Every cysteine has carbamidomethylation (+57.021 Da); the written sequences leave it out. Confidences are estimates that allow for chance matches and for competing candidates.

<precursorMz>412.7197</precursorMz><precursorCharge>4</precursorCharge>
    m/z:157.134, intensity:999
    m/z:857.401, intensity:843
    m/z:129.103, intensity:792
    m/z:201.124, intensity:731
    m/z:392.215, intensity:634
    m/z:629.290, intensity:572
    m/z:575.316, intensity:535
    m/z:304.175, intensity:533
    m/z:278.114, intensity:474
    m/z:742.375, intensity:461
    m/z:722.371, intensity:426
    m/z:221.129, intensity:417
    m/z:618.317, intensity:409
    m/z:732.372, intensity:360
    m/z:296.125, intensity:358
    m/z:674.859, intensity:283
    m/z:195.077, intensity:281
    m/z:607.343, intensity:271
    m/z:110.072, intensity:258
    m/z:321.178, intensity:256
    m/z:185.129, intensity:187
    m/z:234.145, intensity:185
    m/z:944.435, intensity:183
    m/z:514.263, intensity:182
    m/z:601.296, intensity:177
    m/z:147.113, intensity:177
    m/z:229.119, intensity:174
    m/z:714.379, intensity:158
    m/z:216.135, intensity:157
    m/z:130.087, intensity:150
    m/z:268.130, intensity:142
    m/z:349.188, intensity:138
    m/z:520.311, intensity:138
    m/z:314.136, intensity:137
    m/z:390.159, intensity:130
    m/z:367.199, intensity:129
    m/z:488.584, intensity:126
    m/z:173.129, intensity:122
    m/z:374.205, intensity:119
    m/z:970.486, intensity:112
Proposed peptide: ALDLDRELN[Deamidated]SKASSK (99%)
Modifications: deamidation on N9 | Chemical formula: C68H118N20O27 | Calculated mass: 1646.8475 Da | Mass error: +1.3 ppm | Matched intensity: 60% | Neutral mass: 1646.850 Da | Order not fixed by the main ion series: A1-L2, R6-L8
Ion assignments:
129.103 → y(1)-18
130.087 → y(1)-17
147.113 → y(1)
157.134 → a(2)
185.129 → b(2)
201.124 → internal LD-28
216.135 → y(2)-18
229.119 → internal LD
234.145 → y(2)
304.175 → y(6)^2+
321.178 → y(3)
374.205 → y(10)^3+
392.215 → y(4)
488.584 → y(13)^3+
514.263 → internal LDRE
520.311 → y(5)
607.343 → y(6)
618.317 → y(11)^2+
674.859 → y(12)^2+
722.371 → y(7)
732.372 → y(13)^2+
742.375 → b(14)-18^2+

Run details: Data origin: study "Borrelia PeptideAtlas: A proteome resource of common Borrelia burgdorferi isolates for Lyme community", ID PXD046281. The sample was obtained from Borreliella burgdorferi. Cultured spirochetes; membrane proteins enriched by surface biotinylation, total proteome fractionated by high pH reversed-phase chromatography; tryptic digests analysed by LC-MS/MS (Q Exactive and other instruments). Experimental condition: run type: fraction series; strain: B31-5A4; extract: total proteome, high pH reversed-phase fractionation; fraction: fraction 9.